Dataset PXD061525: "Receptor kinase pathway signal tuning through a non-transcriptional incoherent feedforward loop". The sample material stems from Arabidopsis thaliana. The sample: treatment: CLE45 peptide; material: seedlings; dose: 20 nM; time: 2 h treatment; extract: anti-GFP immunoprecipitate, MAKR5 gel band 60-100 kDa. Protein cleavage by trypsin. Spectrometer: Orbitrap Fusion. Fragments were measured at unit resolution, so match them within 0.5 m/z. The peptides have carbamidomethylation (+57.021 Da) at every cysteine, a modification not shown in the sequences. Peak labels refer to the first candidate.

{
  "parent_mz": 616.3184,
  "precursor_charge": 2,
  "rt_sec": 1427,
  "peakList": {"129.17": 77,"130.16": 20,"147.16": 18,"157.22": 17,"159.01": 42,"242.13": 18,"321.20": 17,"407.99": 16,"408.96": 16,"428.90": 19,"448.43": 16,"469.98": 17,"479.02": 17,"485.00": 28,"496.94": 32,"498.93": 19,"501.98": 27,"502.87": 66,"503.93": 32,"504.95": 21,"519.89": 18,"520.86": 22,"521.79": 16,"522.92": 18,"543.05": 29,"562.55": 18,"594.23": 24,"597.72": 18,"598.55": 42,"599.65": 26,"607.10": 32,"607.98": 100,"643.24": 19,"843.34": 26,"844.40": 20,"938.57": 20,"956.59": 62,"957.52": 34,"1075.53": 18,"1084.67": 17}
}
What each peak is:
m/z 522.92: y4 or b5
m/z 607.10: p-H2O++
m/z 607.98: p-NH3++
Putative peptide: RHGATSVGQYR, 90%
Chemical formula: C51H82N20O16 | Theoretical neutral mass: 1230.6218 Da | Share of listed intensity explained: 13% | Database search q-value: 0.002 | Stretches of unproven order: R1-R11